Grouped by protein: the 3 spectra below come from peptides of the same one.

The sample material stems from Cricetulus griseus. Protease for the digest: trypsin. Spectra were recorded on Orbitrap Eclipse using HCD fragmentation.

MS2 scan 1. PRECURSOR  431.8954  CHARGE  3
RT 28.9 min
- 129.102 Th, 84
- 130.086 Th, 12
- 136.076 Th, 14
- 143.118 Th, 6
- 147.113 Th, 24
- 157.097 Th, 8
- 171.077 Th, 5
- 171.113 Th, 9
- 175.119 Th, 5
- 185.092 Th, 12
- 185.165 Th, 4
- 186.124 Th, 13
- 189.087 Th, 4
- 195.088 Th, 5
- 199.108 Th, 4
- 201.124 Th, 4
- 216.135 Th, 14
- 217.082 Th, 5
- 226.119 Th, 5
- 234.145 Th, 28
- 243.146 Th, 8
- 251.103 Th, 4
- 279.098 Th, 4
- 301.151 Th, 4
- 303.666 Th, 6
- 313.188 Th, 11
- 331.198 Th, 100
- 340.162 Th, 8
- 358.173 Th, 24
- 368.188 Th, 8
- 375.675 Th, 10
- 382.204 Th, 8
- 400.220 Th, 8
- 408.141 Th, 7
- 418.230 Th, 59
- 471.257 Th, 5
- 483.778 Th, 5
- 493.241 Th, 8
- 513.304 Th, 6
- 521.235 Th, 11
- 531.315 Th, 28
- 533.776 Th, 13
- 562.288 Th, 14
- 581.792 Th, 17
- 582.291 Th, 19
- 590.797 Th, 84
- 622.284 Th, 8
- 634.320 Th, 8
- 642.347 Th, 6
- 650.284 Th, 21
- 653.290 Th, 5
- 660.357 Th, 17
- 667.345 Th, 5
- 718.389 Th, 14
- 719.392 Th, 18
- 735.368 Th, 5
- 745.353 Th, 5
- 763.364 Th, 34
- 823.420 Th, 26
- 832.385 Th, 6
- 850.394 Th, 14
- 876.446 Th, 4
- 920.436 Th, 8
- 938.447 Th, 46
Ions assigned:
147.113  y1
234.145  y2
331.198  y3
418.230  y4
531.315  y5
660.357  y6
823.420  y7
938.447  y8
533.776  y9(2+)
562.288  y10(2+)
590.797  y11(2+)
171.113  b2
471.257  b5
634.320  b6
763.364  b7
876.446  b8
129.102  y1-18
130.086  y1-17
216.135  y2-18
313.188  y3-18
157.097  y3-18(2+)
400.220  y4-18
513.304  y5-18
642.347  y6-18
920.436  y8-18
581.792  y11-18(2+)
745.353  b7-18
143.118  a2
735.368  a7
185.092  int(SP)
186.124  int(GK)
201.124  int(LS)
243.146  int(GGK)
251.103  int(DY-28)
279.098  int(DY)
301.151  int(GKD)
358.173  int(GGKD)
408.141  int(DYE)
136.076  Imm-Y
582.291  y11-18(2+) M+1
Possible identities:
1. LGGKDYELSPSK (confidence 99%)

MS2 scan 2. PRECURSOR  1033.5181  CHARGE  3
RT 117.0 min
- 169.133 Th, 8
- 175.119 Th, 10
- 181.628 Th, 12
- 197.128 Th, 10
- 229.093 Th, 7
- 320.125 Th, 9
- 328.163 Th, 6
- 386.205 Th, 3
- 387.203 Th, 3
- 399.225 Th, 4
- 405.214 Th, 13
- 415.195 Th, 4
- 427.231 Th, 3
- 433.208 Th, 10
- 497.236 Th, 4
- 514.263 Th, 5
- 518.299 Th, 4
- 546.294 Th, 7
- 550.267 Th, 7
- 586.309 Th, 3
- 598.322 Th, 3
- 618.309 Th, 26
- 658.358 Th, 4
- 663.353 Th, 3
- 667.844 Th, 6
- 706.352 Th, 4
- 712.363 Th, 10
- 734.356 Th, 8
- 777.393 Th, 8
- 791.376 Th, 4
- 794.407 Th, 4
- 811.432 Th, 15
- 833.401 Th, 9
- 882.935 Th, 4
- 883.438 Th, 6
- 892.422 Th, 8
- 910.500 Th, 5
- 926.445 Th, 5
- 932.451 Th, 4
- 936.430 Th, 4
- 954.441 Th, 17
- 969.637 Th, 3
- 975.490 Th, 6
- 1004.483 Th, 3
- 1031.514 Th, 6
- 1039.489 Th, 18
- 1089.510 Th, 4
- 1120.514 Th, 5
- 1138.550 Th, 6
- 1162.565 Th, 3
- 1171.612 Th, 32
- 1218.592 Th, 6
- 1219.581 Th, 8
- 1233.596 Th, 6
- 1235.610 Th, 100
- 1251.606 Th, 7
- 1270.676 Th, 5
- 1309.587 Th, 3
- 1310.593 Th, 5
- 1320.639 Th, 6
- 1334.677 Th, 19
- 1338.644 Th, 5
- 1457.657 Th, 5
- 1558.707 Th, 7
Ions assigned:
550.267  y4
663.353  y5
777.393  y6
892.422  y7
1039.489  y8
1138.550  y9
1235.610  y10
618.309  y10(2+)
1334.677  y11
667.844  y11(2+)
320.125  b3
433.208  b4
546.294  b5
734.356  b7
791.376  b8
954.441  b9
1251.606  b12
1338.644  b13
386.205  y3-17
975.490  y8-64
1171.612  y10-64
1218.592  y10-17
586.309  y10-64(2+)
1270.676  y11-64
415.195  b4-18
936.430  b9-18
1120.514  b11-18
1233.596  b12-18
1320.639  b13-18
405.214  a4
518.299  a5
926.445  a9
169.133  int(VP-28)
197.128  int(VP)
229.093  int(NN)
328.163  int(VNN)
399.225  int(DGIL)
427.231  int(VNNV)
598.322  int(PSISVN)
Possible identities:
1. FDGILGMGYPSISVNNVVPVFDNLM[Oxidation]QQK (confidence 99%)

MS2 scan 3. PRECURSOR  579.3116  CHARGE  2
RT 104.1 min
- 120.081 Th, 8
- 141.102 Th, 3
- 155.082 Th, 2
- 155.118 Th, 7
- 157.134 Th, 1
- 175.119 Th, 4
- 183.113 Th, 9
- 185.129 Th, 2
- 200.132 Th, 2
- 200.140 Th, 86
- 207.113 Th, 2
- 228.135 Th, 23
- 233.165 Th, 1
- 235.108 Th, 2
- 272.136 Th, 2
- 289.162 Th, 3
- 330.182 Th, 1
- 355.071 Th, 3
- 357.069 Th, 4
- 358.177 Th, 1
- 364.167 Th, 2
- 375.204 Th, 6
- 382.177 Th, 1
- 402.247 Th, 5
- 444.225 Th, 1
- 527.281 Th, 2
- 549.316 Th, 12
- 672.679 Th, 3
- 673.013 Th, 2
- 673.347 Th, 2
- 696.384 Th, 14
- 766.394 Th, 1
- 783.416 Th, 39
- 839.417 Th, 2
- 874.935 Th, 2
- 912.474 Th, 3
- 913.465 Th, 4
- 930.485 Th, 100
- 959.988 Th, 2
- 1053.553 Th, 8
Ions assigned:
175.119  y1
289.162  y2
402.247  y3
549.316  y4
696.384  y5
783.416  y6
930.485  y7
228.135  b2
375.204  b3
272.136  y2-17
766.394  y6-17
912.474  y7-18
913.465  y7-17
358.177  b3-17
444.225  b4-18
200.140  a2
207.113  int(FS-28)
235.108  int(FS)
364.167  int(FSF-18)
382.177  int(FSF)
120.081  Imm-F
Possible identities:
1. NIFSFFLNR (confidence 99%)

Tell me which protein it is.
Cathepsin D (Ctsd, G3I4W7).

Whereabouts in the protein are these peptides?
FDGILGMGYPSISVNNVVPVFDNLMQQK (191-218), NIFSFFLNR (223-231), LGGKDYELSPSK (338-349).

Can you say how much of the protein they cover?
That is 49 of 408 residues, so 12%.